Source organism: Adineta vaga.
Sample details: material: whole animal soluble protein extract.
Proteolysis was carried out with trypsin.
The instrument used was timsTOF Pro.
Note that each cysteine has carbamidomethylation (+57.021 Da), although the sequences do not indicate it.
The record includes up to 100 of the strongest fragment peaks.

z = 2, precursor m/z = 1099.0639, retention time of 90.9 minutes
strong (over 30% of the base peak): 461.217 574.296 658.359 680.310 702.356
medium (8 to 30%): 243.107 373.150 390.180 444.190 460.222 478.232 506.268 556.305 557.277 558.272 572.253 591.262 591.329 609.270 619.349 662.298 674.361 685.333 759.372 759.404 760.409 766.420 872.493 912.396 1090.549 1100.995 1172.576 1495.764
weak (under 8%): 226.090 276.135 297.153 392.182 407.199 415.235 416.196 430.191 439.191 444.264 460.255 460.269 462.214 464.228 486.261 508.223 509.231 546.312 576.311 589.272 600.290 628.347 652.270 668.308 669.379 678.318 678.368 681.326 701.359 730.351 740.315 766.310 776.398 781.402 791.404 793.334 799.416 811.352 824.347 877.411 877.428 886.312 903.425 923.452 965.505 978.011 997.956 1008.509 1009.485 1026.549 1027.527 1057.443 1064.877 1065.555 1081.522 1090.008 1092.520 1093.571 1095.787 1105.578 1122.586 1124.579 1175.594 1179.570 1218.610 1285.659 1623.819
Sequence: NQFALQPQVYNQFLDIMK
How sure: 0.99
Other candidates: none
Elemental formula: C101H153N25O28S
Monoisotopic mass: 2196.1038 Da
Precursor mass error: +4.3 ppm
Intensity explained: 43%
Observed mass: 2196.113 Da
Order not shown by the fragments: N1-Q2, Q8-V9, N11-Q12, D15-K18
Peak labels: y4 (506.268) | y5 (619.349) | y6 (766.420) | y8 (1008.509) | y12 (1495.764) | y13 (1623.819) | y16²⁺ (978.011) | b2 (243.107) | b3 (390.180) | b4 (461.217) | b5 (574.296) | b6 (702.356) | b7 (799.416) | b9 (1026.549) | b3-NH3 (373.150) | b4-NH3 (444.190) | b5-NH3 (557.277) | b6-NH3 (685.333) | b7-H2O (781.402) | b10-NH3 (1172.576) | a6 (674.361) | parent-NH3²⁺ (1090.549) | int(QF) (276.135) | int(QFAL) (460.255) | int(PQVYNQ) (730.351)
Probably mixed in: ATYAAMAMTYSYLTPDLWK, charge 2, m/z 1099.02; its peaks: b5 (478.232) | b6 (609.270) | y5 (658.359) | b7 (680.310) | y6 (759.404) | b8 (811.352) | y7 (872.493) | b9 (912.396) | y9 (1122.586)